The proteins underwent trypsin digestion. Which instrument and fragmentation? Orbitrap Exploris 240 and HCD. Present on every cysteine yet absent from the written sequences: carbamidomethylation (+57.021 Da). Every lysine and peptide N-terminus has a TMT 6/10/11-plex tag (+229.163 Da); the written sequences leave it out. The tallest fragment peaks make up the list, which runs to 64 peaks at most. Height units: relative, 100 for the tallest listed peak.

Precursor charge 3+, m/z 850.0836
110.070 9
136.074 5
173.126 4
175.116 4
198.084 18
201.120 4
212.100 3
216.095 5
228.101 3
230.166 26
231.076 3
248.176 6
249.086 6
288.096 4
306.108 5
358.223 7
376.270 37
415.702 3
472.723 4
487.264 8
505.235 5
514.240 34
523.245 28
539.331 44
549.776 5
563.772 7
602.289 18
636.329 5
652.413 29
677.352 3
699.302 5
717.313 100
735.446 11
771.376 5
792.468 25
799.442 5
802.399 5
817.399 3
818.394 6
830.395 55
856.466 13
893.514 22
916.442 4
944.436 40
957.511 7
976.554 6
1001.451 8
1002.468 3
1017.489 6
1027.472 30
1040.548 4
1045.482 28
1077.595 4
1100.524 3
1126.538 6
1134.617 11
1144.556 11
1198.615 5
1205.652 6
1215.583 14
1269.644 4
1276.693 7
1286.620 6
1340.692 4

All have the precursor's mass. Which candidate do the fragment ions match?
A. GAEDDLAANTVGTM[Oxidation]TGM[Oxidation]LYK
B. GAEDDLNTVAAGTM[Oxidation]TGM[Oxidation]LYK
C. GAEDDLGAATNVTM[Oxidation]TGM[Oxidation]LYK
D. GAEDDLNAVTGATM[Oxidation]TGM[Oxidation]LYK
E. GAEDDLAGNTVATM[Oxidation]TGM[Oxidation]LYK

Option B: GAEDDLNTVAAGTM[Oxidation]TGM[Oxidation]LYK.

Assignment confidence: 99%
Interpreted peaks:
376.270: y1+
539.331: y2+
652.413: y3+
799.442: y4+
856.466: y5+
957.511: y6+
358.223: b2+
487.264: b3+
602.289: b4+
717.313: b5+
830.395: b6+
944.436: b7+
1045.482: b8+
1144.556: b9+
1215.583: b10+
1286.620: b11+
735.446: y4-CH4SO+
792.468: y5-CH4SO+
893.514: y6-CH4SO+
1040.548: y7-CH4SO+
1198.615: y9-CH4SO+
1269.644: y10-CH4SO+
1340.692: y11-CH4SO+
699.302: b5-H2O+
1027.472: b8-H2O+
1126.538: b9-H2O+
802.399: a6+
916.442: a7+
1017.489: a8+
173.126: internal TV-CO
198.084: internal NT-H2O
201.120: internal TV
216.095: internal NT
231.076: internal TM[Oxidation]-H2O
249.086: internal TM[Oxidation]
288.096: internal GTM[Oxidation]-H2O
306.108: internal GTM[Oxidation]
136.074: Imm-Y
230.166: cleaved tag